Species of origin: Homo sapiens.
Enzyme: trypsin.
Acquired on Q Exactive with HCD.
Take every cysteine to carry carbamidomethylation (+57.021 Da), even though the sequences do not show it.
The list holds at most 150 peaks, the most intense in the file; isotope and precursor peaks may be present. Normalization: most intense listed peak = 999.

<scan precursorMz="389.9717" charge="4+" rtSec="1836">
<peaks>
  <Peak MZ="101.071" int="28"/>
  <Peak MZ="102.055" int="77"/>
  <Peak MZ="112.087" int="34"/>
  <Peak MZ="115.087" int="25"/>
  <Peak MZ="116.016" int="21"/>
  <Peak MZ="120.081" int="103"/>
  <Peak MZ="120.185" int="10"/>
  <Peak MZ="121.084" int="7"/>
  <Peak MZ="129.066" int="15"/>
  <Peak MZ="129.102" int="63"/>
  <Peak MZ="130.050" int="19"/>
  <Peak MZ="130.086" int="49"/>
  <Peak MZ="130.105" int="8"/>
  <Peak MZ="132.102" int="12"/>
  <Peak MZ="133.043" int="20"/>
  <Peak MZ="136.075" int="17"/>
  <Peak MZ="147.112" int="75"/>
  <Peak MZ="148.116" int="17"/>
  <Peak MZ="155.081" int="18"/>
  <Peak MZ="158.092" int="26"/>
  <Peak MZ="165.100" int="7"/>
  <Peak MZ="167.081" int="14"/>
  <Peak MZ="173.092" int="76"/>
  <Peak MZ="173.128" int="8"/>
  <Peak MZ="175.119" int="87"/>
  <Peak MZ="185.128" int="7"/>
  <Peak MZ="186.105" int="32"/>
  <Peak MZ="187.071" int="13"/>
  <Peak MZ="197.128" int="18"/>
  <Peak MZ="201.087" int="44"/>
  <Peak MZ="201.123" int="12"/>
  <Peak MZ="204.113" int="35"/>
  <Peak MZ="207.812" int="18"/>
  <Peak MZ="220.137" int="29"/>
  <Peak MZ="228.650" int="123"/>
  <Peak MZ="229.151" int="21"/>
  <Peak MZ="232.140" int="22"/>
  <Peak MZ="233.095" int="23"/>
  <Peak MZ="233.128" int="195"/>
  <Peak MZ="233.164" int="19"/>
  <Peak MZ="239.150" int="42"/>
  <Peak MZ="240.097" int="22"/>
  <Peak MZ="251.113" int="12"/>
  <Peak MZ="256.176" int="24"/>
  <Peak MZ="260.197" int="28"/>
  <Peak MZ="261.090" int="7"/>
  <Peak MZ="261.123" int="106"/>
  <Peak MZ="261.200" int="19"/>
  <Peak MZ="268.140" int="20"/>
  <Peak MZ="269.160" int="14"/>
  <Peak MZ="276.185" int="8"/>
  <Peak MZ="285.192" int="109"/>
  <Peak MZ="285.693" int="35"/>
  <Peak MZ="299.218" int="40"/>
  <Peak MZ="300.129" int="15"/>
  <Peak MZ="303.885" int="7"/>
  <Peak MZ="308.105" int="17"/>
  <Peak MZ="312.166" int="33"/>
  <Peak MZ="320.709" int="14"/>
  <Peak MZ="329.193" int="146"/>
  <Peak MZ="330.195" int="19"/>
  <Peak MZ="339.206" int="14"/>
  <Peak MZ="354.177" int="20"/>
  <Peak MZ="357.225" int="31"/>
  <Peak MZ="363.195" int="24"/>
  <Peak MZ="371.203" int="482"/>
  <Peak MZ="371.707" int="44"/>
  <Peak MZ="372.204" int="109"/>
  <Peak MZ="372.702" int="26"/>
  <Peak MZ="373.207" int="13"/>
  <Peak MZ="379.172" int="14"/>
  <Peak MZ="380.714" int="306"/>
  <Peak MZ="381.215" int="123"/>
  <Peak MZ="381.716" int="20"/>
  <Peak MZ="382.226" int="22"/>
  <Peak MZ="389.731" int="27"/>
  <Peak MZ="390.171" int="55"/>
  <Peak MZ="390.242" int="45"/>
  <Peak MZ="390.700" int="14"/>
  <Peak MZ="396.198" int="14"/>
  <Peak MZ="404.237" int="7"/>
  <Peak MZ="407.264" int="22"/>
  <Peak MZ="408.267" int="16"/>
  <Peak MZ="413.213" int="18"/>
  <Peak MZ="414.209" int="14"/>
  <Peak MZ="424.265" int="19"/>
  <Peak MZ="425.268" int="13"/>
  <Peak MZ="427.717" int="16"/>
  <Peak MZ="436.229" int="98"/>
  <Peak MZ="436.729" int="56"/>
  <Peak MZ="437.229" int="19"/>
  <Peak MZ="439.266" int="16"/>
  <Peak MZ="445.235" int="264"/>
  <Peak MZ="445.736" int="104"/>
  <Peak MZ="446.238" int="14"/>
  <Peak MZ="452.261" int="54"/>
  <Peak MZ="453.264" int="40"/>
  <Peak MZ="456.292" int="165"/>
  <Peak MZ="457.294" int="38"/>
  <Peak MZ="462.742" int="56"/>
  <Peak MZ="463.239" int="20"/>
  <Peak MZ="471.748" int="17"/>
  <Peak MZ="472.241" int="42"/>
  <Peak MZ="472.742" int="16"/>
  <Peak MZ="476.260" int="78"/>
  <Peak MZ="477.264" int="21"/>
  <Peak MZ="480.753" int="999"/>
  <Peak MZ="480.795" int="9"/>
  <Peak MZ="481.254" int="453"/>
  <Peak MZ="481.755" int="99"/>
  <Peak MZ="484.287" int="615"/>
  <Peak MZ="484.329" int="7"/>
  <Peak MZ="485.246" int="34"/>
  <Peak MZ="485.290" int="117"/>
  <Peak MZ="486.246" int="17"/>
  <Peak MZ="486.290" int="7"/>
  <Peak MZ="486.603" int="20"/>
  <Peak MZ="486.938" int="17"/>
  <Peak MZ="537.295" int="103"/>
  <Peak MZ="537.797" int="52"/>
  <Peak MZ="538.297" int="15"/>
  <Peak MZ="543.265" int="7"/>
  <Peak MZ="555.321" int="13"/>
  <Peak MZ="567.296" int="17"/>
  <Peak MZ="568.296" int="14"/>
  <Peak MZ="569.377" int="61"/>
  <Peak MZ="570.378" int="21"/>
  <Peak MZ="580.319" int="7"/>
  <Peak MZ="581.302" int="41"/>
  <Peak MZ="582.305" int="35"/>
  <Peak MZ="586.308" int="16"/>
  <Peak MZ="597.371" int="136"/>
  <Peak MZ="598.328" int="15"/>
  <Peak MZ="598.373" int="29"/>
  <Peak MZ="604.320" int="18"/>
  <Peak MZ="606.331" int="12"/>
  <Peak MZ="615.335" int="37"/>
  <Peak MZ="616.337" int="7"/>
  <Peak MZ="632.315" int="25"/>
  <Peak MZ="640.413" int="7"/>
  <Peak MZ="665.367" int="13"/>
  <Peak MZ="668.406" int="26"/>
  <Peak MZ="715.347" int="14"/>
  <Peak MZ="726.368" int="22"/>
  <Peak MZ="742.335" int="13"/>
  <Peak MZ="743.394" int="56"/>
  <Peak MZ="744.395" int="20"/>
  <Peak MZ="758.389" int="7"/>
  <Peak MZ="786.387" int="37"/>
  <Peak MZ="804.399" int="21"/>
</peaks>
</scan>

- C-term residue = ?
  Residue: arginine (R).

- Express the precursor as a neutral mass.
  By the relation M = (m/z − 1.00728) × 4, M is 1555.858 Da.

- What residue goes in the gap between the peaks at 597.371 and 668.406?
  Difference 71.035, in line with alanine (A) (residue mass 71.037).

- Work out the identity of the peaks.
  - y1, 175.119
- y2, 232.140
- y3, 329.193
- y3++, 165.100
- y4, 476.260
- y6++, 380.714
- y7++, 445.235
- y8++, 480.753
- y9++, 537.295
- y12+++, 486.603
- b2, 256.176
- b3, 371.203
- b3++, 186.105
- b4, 484.287
- b5, 597.371
- b6, 668.406
- y1-NH3, 158.092
- y3-NH3, 312.166
- y5-NH3, 615.335
- y6-NH3, 743.394
- y7-H2O++, 436.229
- y8-H2O++, 471.748
- y8-NH3++, 472.241
- b2-NH3, 239.150
- b2-NH3++, 120.081
- b3-NH3, 354.177
- b10-NH3++, 606.331
- a4, 456.292
- a5, 569.377
- a6, 640.413
- internal-PG, 155.081
- internal-AE-CO, 173.092
- internal-LA, 185.128
- internal-AE, 201.087
- internal-EQR-H2O, 396.198
- internal-EQR, 414.209
- internal-AEQR, 485.246
- imm Q, 101.071
- imm E, 102.055
- imm R-NH3, 112.087
- y3 isotope, 330.195
- b3 isotope, 372.204
- b3 2nd isotope, 373.207
- y6++ isotope, 381.215
- y6++ 2nd isotope, 381.716
- y7-H2O++ isotope, 436.729
- y7-H2O++ 2nd isotope, 437.229
- y7++ isotope, 445.736
- y7++ 2nd isotope, 446.238
- a4 isotope, 457.294
- y8-NH3++ isotope, 472.742
- y4 isotope, 477.264
- y8++ isotope, 481.254
- y8++ 2nd isotope, 481.755
- b4 isotope, 485.290
- internal-AEQR isotope, 486.246
- b4 2nd isotope, 486.290
- y12+++ isotope, 486.938
- y9++ isotope, 537.797
- y9++ 2nd isotope, 538.297
- a5 isotope, 570.378
- b5 isotope, 598.373
- y5-NH3 isotope, 616.337
- y6-NH3 isotope, 744.395

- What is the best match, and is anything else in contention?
  VRDLLAEQRFPGR
Certainty: almost certain, 99%

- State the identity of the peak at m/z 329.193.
  Peak at m/z 329.193, assigned y3: the last 3 residues (PGR), charge 1+.

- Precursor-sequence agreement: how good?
  Taking 389.9719 as the calculated m/z, the error equals -0.4 ppm.

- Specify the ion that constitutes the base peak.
  m/z: 480.753 | Ion: y8++ | Description: the last 8 residues (AEQRFPGR), charge 2+